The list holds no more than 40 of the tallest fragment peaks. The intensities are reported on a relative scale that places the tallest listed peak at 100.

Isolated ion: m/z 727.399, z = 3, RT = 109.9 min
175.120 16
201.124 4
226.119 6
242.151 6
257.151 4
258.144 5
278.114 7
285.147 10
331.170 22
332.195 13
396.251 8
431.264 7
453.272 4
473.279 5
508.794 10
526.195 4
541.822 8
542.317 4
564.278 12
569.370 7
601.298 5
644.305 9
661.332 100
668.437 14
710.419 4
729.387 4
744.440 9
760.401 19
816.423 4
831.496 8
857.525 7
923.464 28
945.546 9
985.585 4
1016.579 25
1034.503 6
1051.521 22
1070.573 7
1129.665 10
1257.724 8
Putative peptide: KIVDIVYNALQYVPPYER - 99%
Intensity explained: 74%; Backbone bonds with an ion: 11 of 17; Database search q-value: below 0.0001; From protein: Arylphorin subunit alpha (A0A8R2C8Y4); Position in protein: 415-432; Neutral mass: 2179.175 Da
Identified fragments: 175.120 -> y1; 564.278 -> y4; 661.332 -> y5; 331.170 -> y5 2+; 760.401 -> y6; 923.464 -> y7; 1051.521 -> y8; 569.370 -> b5; 668.437 -> b6; 831.496 -> b7; 945.546 -> b8; 473.279 -> b8 2+; 1016.579 -> b9; 508.794 -> b9 2+; 1129.665 -> b10; 1257.724 -> b11; 644.305 -> y5-NH3; 1034.503 -> y8-NH3; 242.151 -> int LQ; 278.114 -> int YN

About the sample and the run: The sample comes from Bombyx mori. Sample details: material: whole animal; time: pupa, day 3 post-pupation; stage: pupa. Peptides were generated by digestion with trypsin. The peptide ions were fragmented by HCD; the mass spectrometer was Orbitrap Exploris 480.